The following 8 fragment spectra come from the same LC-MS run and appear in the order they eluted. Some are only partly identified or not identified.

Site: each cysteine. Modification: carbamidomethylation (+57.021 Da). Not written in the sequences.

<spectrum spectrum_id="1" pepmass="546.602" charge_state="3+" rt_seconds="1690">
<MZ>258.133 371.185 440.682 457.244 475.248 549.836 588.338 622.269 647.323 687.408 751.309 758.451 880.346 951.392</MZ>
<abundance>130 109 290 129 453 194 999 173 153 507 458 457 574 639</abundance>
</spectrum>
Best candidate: unknown

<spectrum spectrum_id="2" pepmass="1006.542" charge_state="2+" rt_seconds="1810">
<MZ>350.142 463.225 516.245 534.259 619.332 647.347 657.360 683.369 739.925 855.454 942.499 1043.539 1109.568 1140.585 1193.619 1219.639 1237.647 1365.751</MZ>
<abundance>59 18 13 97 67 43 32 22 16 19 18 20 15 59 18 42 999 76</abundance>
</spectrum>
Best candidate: AIYADLKPPTSPTPASTGPK (90%)
Theoretical neutral mass: 2011.0626 Da | Peptide ends: one end was not made by the enzyme
Assigned peaks: 463.225: int. IYAD; 516.245: b5-H2O+; 534.259: b5+; 619.332: y13++; 647.347: b6+; 657.360: y7+; 683.369: y14++; 739.925: y15++; 855.454: y9+; 942.499: y10+; 1043.539: y11+; 1140.585: y12+; 1219.639: y13-H2O+; 1237.647: y13+; 1365.751: y14+

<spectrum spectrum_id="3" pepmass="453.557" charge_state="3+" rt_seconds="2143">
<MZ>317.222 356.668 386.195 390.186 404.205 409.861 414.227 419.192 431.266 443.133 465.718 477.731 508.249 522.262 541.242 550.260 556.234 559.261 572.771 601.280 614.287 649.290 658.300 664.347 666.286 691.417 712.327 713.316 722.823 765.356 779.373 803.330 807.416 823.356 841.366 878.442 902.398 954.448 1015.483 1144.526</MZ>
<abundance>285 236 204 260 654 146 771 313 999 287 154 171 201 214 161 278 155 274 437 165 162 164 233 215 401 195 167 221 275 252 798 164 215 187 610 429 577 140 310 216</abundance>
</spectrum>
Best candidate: unassigned

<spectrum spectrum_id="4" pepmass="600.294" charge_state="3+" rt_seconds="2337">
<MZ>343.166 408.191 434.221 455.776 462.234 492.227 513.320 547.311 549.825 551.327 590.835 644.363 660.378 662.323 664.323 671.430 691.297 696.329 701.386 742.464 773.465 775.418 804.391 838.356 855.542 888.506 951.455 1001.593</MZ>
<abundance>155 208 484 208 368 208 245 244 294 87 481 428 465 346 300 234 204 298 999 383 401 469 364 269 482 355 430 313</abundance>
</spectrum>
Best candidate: IFFHGW(ox)FM(ox)GPLTEGK (55%); or IFFH(ox)GWFM(ox)GPLTEGK (20%)
Assigned peaks (first sequence): 434.221: y4+; 547.311: y5+; 644.363: y6+; 664.323: y12-CH4SO++; 696.329: y12++; 701.386: y7+; 804.391: b6+; 951.455: b7+

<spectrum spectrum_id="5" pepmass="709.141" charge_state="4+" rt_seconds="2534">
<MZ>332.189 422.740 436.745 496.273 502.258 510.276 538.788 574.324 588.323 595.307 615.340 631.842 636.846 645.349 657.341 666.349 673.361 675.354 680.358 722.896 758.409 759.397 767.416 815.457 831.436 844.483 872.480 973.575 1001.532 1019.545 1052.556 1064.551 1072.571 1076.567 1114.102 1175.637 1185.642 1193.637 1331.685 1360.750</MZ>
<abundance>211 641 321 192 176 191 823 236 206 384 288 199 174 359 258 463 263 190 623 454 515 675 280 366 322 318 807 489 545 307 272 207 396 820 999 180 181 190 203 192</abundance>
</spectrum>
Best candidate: LNHHLSGLFGVSSLAWTGHLVHVAIPA (99%)
Theoretical neutral mass: 2832.5188 Da | Peptide ends: one end was not made by the enzyme
Assigned peaks: 436.745: b8++; 502.258: b4+; 510.276: b9++; 538.788: b10++; 588.323: b11++; 615.340: b5+; 631.842: b12++; 666.349: b13-H2O++; 675.354: b13++; 722.896: b14-H2O++; 758.409: b15-H2O++; 759.397: b7+; 767.416: b15++; 844.483: a8+; 872.480: b8+; 1001.532: b9-H2O+; 1019.545: b9+; 1064.551: b20++; 1076.567: b10+; 1114.102: b21++; 1175.637: b11+; 1331.685: b13-H2O+; 1360.750: y26++

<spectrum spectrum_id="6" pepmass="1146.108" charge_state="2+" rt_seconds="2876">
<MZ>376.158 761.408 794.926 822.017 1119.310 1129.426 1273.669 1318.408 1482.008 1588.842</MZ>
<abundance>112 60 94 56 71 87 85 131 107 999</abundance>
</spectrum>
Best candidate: LTIPDYPFANDGLILW(ox)DAIK (35%)
Assigned peaks: 761.408: y6+; 794.926: y14++; 1273.669: y11+; 1588.842: y14+

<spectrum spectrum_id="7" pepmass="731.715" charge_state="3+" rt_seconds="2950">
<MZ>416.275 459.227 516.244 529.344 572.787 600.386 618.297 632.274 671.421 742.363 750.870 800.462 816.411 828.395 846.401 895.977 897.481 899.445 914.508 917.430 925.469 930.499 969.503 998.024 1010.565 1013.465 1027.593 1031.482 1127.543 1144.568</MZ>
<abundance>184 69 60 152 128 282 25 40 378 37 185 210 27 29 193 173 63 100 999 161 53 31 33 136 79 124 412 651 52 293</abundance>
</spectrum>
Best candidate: unknown

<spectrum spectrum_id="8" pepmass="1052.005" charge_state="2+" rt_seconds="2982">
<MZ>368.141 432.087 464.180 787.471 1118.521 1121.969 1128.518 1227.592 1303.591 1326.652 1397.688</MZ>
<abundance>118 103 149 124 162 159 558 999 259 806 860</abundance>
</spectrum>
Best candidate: FNSDLEAVVDEW(diox)ATSLFK (35%)
Assigned peaks: 464.180: b4+; 1128.518: y9+; 1227.592: y10+; 1326.652: y11+; 1397.688: y12+

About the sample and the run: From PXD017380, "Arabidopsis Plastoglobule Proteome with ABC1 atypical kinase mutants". Species: Arabidopsis thaliana. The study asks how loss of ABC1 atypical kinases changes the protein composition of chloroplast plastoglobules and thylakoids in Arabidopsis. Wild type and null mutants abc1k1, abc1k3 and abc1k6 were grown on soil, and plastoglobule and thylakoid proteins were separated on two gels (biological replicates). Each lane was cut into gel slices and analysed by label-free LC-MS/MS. Recorded for this sample: strain: Col-0; time: 2.5 weeks growth; medium: soil, 16 hour photoperiod. Cleaved with trypsin. Spectrometer: Q Exactive.